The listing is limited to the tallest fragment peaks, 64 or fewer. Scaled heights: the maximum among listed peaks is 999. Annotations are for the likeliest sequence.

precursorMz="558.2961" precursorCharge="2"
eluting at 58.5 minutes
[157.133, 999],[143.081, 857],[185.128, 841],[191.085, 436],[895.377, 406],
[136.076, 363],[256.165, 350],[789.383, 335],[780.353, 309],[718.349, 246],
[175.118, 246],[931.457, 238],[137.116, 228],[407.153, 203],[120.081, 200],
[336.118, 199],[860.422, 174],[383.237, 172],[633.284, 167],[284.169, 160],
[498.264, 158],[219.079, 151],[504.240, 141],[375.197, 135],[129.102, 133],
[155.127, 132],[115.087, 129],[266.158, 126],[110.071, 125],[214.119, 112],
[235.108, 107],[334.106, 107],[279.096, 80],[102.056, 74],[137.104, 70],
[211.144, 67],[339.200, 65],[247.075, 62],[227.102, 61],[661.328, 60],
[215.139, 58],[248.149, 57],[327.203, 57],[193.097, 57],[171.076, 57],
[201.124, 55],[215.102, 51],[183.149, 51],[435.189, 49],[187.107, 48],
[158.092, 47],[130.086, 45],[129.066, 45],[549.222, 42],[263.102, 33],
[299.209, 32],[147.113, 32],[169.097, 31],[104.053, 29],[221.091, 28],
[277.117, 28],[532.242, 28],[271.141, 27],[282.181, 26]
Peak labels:
y1 175.12
y3 375.20
y4 504.24
y5 633.28
y6 789.38
y7 860.42
y8 931.46
b2 185.13
b3 256.17
b4 327.20
y1-NH3 158.09
a2 157.13
a4 299.21
immonium E 102.06
ID: ALAARQ(deam)EAER
P(correct): 90%
Not ruled out: ALAAR(cit)QEAER (10%)
Same sequence; the site is what is uncertain.
Molecular formula: C45H78N16O17
Explained intensity: 37%
Bond coverage: 7 of 9
Observed mass: 1114.578 Da
Residues the ladder does not order: A1-L2, A8-E9

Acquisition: Biological source: Homo sapiens. Experimental condition: material: breast tumour tissue (FFPE) spiked with super-SILAC mix. Frag. method: HCD.